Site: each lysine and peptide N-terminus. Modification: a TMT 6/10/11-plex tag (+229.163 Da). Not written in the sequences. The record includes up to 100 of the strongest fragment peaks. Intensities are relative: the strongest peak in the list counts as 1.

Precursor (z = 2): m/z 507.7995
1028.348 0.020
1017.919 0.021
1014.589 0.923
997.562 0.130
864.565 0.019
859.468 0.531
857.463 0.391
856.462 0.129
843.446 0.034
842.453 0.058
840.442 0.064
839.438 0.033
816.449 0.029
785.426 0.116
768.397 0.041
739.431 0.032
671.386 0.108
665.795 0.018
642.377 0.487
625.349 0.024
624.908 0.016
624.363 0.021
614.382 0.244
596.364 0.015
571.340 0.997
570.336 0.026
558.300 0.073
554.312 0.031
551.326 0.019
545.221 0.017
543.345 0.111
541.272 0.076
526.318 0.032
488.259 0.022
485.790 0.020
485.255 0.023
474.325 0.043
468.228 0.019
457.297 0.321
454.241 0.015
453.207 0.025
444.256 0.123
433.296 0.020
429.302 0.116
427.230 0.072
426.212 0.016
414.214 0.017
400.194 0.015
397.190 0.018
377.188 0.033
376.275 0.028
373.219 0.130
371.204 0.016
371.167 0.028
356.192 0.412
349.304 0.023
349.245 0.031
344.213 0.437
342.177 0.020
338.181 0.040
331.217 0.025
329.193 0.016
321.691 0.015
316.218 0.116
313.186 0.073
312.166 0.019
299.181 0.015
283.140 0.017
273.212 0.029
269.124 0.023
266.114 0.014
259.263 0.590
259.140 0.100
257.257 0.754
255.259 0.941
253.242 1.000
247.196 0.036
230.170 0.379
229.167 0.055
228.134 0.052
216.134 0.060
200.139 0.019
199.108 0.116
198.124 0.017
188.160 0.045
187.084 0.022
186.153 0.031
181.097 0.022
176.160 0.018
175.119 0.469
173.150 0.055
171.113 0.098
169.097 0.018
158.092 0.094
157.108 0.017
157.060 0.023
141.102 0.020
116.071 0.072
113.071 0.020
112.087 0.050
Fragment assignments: immonium R-NH3 (112.087), y(1)-H2O (157.108), y(1)-NH3 (158.092), y(1) (175.119), whole tag (230.170), y(2)-NH3 (259.140), int(NAP) (283.140), a(1) (316.218), b(1) (344.213), y(3)-NH3 (356.192), y(3) (373.219), y(4)-NH3 (427.230), a(2) (429.302), y(4) (444.256), b(2) (457.297), y(5)-NH3 (541.272), a(3) (543.345), b(3)-NH3 (554.312), y(5) (558.300), b(3) (571.340), a(4) (614.382), b(4)-H2O (624.363), b(4)-NH3 (625.349), b(4) (642.377), y(6) (671.386), b(5) (739.431), parent (1014.589)
Candidate: NLNAPTR - firm
Mods: only the fixed ones
Explained intensity: 48%
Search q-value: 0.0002
Measured neutral mass: 1013.584 Da

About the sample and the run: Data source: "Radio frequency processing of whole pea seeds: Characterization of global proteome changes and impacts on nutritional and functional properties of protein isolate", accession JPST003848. Sample origin: Lathyrus oleraceus subsp. oleraceus. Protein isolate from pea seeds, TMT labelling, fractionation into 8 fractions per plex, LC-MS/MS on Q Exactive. The sample: material: seed protein isolate. The proteins were cleaved with trypsin. Instrument = Q Exactive.